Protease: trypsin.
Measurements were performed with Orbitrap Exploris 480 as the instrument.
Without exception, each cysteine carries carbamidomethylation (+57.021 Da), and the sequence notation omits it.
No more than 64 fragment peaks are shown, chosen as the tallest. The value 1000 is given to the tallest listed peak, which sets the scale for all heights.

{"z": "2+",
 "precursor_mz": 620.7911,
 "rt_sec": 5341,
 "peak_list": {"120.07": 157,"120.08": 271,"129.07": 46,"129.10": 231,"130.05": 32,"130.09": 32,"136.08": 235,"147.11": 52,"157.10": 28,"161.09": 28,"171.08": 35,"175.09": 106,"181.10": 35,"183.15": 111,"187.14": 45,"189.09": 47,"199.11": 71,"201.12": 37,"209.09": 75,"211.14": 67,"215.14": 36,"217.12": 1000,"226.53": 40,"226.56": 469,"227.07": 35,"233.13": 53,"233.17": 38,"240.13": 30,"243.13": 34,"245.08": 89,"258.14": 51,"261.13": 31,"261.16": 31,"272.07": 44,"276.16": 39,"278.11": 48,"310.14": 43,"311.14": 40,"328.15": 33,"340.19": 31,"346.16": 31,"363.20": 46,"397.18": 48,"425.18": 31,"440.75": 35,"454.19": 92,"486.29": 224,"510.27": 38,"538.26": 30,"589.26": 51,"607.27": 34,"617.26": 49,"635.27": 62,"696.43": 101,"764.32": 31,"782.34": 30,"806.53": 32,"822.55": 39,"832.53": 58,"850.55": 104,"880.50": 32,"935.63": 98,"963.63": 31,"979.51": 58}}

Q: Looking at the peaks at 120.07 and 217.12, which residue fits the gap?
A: The interval measures 97.05 and matches proline (P), residue mass 97.05.

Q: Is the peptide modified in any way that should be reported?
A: The answer is no.

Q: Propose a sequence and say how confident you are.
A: {"EDLGGYFIEPT": "very strong, 99%"}

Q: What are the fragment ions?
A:
120.07 y1
120.08 imm. F
136.08 imm. Y
199.11 y2-H2O
215.14 internal-IE-CO
217.12 y2
227.07 b2-H2O
243.13 internal-IE
245.08 b2
278.11 internal-GGY
311.14 internal-YF
328.15 y3-H2O
340.19 internal-IEP
346.16 y3
397.18 b4-H2O
425.18 internal-GGYF
454.19 b5-H2O
607.27 a6
617.26 b6-H2O
635.27 b6
764.32 b7-H2O
782.34 b7

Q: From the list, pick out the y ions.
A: y1, y2 and y3.